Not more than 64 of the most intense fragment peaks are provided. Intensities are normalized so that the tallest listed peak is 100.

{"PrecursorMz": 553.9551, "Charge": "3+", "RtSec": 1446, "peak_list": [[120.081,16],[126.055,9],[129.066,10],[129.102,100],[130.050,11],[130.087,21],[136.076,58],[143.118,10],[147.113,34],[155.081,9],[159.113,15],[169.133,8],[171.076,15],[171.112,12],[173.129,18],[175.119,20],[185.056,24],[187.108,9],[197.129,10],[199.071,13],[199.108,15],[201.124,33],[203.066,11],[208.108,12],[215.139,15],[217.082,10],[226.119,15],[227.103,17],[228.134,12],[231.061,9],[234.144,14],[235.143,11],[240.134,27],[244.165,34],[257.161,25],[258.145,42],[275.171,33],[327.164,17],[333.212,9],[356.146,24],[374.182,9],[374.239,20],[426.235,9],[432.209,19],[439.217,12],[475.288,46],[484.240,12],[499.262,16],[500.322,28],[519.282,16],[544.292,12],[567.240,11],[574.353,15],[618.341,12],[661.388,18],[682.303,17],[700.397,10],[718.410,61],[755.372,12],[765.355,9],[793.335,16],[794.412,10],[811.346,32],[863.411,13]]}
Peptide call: ESEKPEELGSVTVQK [99%]
Modifications: none; Molecular formula: C70H118N18O28; Theoretical neutral mass: 1658.8363 Da; Precursor mass error: +4.3 ppm; Protein: Mitochondrial carrier homolog 2 (Mtch2, Q791V5); Neutral mass: 1658.843 Da; Residues the ladder does not order: E1-S2, E3-L8
Marked peaks:
y1	147.11
y2	275.17
y3	374.24
y4	475.29
y5	574.35
y6	661.39
y7	718.41
b2	217.08
y1-H2O	129.10
y1-NH3	130.09
y2-H2O	257.16
y2-NH3	258.15
y7-H2O	700.40
b2-H2O	199.07
b6-H2O	682.30
b7-H2O	811.35
internal PEE	356.15
internal EKPE	484.24

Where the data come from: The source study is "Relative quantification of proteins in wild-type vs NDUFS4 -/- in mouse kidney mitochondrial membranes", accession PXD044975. The analysed material came from Mus musculus. Enzymatic digestion was performed using trypsin. The mass spectrometer used was Q Exactive HF, with HCD as the fragmentation method.